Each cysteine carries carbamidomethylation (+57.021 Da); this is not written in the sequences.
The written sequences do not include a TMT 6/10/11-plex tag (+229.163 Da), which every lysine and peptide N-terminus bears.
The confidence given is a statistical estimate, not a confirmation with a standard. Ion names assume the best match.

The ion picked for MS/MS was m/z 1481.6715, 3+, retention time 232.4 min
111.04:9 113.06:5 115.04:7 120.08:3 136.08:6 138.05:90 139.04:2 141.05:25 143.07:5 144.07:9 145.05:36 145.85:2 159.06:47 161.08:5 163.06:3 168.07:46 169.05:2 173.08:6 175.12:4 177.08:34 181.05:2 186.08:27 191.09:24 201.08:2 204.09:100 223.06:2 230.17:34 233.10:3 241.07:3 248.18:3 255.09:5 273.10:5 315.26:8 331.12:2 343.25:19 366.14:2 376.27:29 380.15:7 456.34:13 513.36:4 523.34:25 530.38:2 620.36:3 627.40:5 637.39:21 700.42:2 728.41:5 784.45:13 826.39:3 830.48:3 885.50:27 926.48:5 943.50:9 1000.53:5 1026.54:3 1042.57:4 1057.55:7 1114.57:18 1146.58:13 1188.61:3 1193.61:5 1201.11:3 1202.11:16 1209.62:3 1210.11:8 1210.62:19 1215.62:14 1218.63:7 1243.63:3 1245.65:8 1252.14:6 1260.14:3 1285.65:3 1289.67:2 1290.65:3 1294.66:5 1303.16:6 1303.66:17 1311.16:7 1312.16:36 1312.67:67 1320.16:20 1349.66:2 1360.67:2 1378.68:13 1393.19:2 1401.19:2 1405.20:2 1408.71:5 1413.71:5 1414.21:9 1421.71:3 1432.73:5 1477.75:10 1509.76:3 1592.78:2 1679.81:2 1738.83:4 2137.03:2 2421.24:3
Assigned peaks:
m/z 376.27: y1
m/z 523.34: y2
m/z 637.39: y3
m/z 784.45: y4
m/z 885.50: y5
m/z 1000.53: y6
m/z 1057.55: y7
m/z 1215.62: y9
m/z 1378.68: y10
m/z 1477.75: y11
m/z 1592.78: y12
m/z 343.25: b1
m/z 456.34: b2
m/z 513.36: b3
m/z 627.40: b4
m/z 620.36: y3-NH3
m/z 1360.67: y10-H2O
m/z 315.26: a1
m/z 138.05: ox HexNAc fragment
m/z 144.07: ox HexNAc fragment
m/z 168.07: ox HexNAc-2H2O
m/z 186.08: ox HexNAc-H2O
m/z 204.09: ox HexNAc
m/z 366.14: ox HexHexNAc
m/z 1312.67: Y1^2
m/z 1414.21: Y2^2
m/z 2421.24: Y0
m/z 331.12: internal-ASGD
m/z 120.08: F immonium
m/z 136.08: Y immonium
m/z 230.17: intact tag
Candidates: {"LLGNTTDVYASGDTFNFK, glycosylated (about 2020 Da of glycan, composition uncertain), taking the precursor as the M+2 isotope peak": "fairly high, 90%"}
Observed mass: 4441.993 Da

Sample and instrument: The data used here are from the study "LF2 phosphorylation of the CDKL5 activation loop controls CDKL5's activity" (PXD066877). The biological material was derived from Chlamydomonas reinhardtii. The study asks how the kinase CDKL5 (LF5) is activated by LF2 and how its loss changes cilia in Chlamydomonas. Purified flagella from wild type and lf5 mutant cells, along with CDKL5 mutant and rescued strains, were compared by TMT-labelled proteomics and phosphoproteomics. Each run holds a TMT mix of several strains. Sample conditions: method: TMT 6-plex, Q Exactive Plus. Peptides were produced with trypsin as the protease. Fragmentation method: HCD.